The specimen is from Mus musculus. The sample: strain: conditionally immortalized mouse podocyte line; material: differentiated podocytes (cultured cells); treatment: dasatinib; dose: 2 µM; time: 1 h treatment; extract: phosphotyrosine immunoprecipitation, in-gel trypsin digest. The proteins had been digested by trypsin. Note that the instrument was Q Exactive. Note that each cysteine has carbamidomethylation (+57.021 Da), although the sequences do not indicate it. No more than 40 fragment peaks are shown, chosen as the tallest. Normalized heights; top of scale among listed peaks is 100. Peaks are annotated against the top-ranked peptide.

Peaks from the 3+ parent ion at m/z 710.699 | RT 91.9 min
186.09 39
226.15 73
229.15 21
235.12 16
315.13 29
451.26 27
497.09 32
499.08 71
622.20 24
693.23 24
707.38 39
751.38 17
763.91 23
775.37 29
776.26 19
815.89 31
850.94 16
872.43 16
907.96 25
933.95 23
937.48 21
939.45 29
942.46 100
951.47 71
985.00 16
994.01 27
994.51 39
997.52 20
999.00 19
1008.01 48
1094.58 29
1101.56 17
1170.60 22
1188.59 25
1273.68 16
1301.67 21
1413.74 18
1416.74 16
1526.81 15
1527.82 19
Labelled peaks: y2 +LP 229.15; y9 997.52; y10 +P 1094.58; y14 1416.74; b2 +AN 186.09; b3 +E 315.13; b10 939.45; b16^2 815.89; b17^2 +I 872.43; b18^2 +A 907.96; b19^2 +S 951.47; b20^2 +L 1008.01; y13-18 1301.67; y15-18 1526.81; y15-17 1527.82; y15-18^2 763.91; b19-18^2 942.46; b20-18^2 999.00; internal PK 226.15; internal PKPAG 451.26
ID: ANESSPKPAGPPPERDIASLP
Match probability: 99%
Formula: C92H148N26O32
Calculated monoisotopic mass: 2129.0753 Da
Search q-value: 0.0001
Protein match: Allograft inflammatory factor 1-like (Aif1l, Q9EQX4)
Position in protein: 130-150
Organism: Mus musculus
Observed mass: 2129.075 Da